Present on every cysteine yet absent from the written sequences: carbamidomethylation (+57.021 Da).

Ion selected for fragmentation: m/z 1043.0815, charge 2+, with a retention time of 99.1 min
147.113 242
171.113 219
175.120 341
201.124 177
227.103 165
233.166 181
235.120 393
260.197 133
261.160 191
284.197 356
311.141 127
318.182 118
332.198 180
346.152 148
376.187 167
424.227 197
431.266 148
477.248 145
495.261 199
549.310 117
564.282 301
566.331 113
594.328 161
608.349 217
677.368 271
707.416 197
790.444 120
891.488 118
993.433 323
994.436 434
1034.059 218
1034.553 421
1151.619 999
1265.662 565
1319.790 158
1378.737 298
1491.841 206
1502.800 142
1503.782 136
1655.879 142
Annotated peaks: y1 +K = 147.113; y4 +CVA = 477.248; y5 +S = 564.282; y6 +L = 677.368; y7 +I = 790.444; y8 +T = 891.488; y10 +PY = 1151.619; y11 +N = 1265.662; y12 +L = 1378.737; y13 +L = 1491.841; b2 +VA = 171.113; b3 +L = 284.197; b4 +F = 431.266; b5 +Y = 594.328; b6 +L = 707.416; y2-NH3 = 201.124; a5 = 566.331; p-H2O²⁺ = 1034.059; p-NH3²⁺ = 1034.553; int(LF-CO) = 233.166; int(LF) = 261.160; int(FY) = 311.141; int(ALF) = 332.198; int(LFY) = 424.227; int(ALFY) = 495.261
Candidate sequences:
#1 VALFYLLNPYTILSCVAK [99%]
Formula: C100H157N21O25S
Calculated mass: 2084.1380 Da
Error: +5.0 ppm
Precursor neutral mass: 2084.148 Da

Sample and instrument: Material from Homo sapiens was analysed. Recorded for this sample: time: 7 h; method: label-free. The protein sample was treated with trypsin for digestion. Precursor fragmentation: HCD.